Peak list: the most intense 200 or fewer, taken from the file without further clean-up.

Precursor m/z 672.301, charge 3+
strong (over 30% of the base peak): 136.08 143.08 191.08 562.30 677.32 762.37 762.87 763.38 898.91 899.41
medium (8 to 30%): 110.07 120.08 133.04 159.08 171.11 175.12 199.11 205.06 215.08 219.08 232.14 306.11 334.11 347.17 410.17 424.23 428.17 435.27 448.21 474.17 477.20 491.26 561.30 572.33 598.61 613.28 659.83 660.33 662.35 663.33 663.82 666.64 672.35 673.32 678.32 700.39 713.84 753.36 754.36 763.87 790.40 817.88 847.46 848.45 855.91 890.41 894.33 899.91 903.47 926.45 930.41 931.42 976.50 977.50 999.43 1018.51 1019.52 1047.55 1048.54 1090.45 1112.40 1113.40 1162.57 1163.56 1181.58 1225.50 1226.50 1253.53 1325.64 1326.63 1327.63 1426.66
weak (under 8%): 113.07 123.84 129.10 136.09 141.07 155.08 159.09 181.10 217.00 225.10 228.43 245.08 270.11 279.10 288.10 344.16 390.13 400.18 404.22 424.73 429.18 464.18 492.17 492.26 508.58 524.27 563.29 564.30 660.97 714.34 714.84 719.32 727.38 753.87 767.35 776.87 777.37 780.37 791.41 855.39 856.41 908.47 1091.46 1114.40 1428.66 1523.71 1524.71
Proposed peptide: GTM[Oxidation]GEPTYDAEFQHFLR [confident, 99%]
Mods: oxidation on M3; Chemical formula: C89H127N23O29S; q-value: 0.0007
Fragment matches: 110.07 -> H immonium | 120.08 -> F immonium | 136.08 -> Y immonium | 141.07 -> b2-H2O | 159.08 -> b2 | 175.12 -> y1 | 288.10 -> b3-H2O | 306.11 -> b3 | 334.11 -> M[Oxidation]GE internal | 424.23 -> y6(2+) | 424.73 -> y6(2+)+i | 435.27 -> y3 | 464.18 -> a5 | 474.17 -> b5-H2O | 477.20 -> PTYD internal | 492.17 -> b5 | 524.27 -> y8(2+) | 572.33 -> y4 | 663.33 -> y10(2+) | 666.64 -> prec-NH3(3+) | 700.39 -> y5 | 713.84 -> y11(2+) | 753.36 -> y12-H2O(2+) | 753.87 -> y12-H2O(2+)+i | 762.37 -> y12(2+) | 762.87 -> y12(2+)+i | 817.88 -> y13-H2O(2+) | 847.46 -> y6 | 855.39 -> y14(2+) | 976.50 -> y7 | 977.50 -> y7+i | 1047.55 -> y8 | 1048.54 -> y8+i | 1162.57 -> y9 | 1163.56 -> y9+i | 1325.64 -> y10 | 1426.66 -> y11 | 1523.71 -> y12 | 1524.71 -> y12+i

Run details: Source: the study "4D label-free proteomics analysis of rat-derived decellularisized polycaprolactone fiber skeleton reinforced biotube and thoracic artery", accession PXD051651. Sample species: Rattus norvegicus. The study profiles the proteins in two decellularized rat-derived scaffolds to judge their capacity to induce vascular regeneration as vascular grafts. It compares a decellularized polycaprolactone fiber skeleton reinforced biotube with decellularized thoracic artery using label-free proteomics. Sample details: material: decellularized polycaprolactone fiber reinforced biotube. Cleaved with trypsin. The measurements used Orbitrap Fusion as the mass spectrometer and HCD for fragmentation.